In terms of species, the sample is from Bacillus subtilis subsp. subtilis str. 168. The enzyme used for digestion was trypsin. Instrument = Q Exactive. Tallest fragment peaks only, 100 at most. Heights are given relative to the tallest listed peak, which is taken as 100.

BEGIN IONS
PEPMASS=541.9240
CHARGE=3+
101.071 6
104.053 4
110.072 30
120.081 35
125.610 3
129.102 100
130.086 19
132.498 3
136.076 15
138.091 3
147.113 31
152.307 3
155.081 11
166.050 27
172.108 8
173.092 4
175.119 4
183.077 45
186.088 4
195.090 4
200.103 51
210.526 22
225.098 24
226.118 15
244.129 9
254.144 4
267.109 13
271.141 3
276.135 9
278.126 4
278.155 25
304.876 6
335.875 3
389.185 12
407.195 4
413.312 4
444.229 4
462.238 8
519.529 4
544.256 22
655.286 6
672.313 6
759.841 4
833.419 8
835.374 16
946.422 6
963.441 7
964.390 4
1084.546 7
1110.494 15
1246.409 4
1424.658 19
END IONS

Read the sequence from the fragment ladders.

Precursor at m/z 541.9240 and 3+, hence neutral mass 1622.750 Da.

With water plus a proton (19.018) as the starting point, the y ladder from the C-terminus reads:
y1 147.113: +128.095 = K
y2 278.155: +131.042 = M
y3 407.195: +129.040 = E
y4 544.256: +137.061 = H
y5 672.313: +128.057 = Q
y6 835.374: +163.061 = Y
y7 963.441: +128.067 = Q
y8 1110.494: +147.053 = F
y 1424.658: +314.164 = a gap, perhaps K + W
From the last y ion up to MH+: 199.10 = a gap, perhaps A + Q

b ions in order from the N-terminus, measured from a proton (1.007):
b2 200.103: +199.096 = a gap, perhaps A + Q
b3 271.141: +71.038 = A

The complement of y 1110.494 lies 243.13 from b 271.141: a gap, perhaps D + K, or R + S

Putting the steps together: [199.096 Da]A[243.13 Da]FQYQHEMK. This is not a full sequence.

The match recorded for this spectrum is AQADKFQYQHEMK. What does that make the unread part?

199.096: AQ, 199.096 by calculation
243.13: DK, 243.122 by calculation
Whole peptide: calculated 1622.751 Da, measured 1622.750.

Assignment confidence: high, 99%
Fragment ions: 101.071 -> immonium Q, 104.053 -> immonium M, 110.072 -> immonium H, 120.081 -> immonium F, 129.102 -> y_1-H2O+, 130.086 -> y_1-NH3+, 136.076 -> immonium Y, 147.113 -> y_1+, 172.108 -> a_2+, 183.077 -> b_2-NH3+, 200.103 -> b_2+, 244.129 -> int. DK, 267.109 -> int. HE, 271.141 -> b_3+, 276.135 -> int. FQ, 278.155 -> y_2+, 389.185 -> y_3-H2O+, 407.195 -> y_3+, 462.238 -> int. ADKF, 544.256 -> y_4+, 655.286 -> y_5-NH3+, 672.313 -> y_5+, 835.374 -> y_6+, 946.422 -> y_7-NH3+, 963.441 -> y_7+, 1110.494 -> y_8+, 1424.658 -> y_11+